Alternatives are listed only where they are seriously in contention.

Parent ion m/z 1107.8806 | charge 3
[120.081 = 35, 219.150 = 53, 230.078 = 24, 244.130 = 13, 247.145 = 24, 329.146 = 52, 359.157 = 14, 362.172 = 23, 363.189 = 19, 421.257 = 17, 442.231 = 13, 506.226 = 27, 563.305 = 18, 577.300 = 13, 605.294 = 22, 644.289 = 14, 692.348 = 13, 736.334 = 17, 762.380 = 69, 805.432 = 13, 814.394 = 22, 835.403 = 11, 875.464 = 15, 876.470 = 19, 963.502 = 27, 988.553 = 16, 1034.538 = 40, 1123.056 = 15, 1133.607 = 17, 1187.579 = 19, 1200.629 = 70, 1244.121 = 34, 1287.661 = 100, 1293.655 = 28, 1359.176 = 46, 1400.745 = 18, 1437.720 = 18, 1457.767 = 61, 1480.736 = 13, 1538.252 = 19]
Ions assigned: 363.189 is y3, 563.305 is y5, 692.348 is y6, 805.432 is y7, 876.470 is y8, 963.502 is y9, 1034.538 is y10, 1133.607 is y11, 1123.056 is y20++, 1187.579 is y21++, 1244.121 is y22++, 1293.655 is y23++, 1359.176 is y24++, 1480.736 is y27++, 1538.252 is y28++, 247.145 is b2, 362.172 is b3, 506.226 is b5, 605.294 is b6, 736.334 is b7, 835.403 is b8, 219.150 is a2, 577.300 is a6, 244.130 is int(SGV), 359.157 is int(DSGV), 120.081 is imm. F
Sequence: VFDSGVMVIELQSHKEEEMVASALETVSEK (99%)
Elemental formula: C143H233N35O51S2 | Calculated monoisotopic mass: 3320.6156 Da | Error: +1.3 ppm | Share of listed intensity explained: 54% | Protein match: Vacuolar protein-sorting-associated protein 36 (VPS36, Q86VN1) | Order not fixed by the main ion series: V1-F2, S4-G5, L11-M19, T26-V27, S28-K30
Probable co-eluting peptide: NDVLDSLGISPDLLPEDFVR (2+, m/z 1107.57): 230.078 is b2, 329.146 is b3, 421.257 is y3, 442.231 is b4, 644.289 is b6, 762.380 is y6, 814.394 is b8, 875.464 is y7, 988.553 is y8, 1200.629 is y10, 1287.661 is y11, 1400.745 is y12, 1457.767 is y13

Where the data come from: In terms of species, the sample is from Homo sapiens. Conditions of this sample: material: kidney tissue; method: LC-MS/MS, Q Exactive HF. The proteins were cleaved with trypsin. Fragmentation: HCD.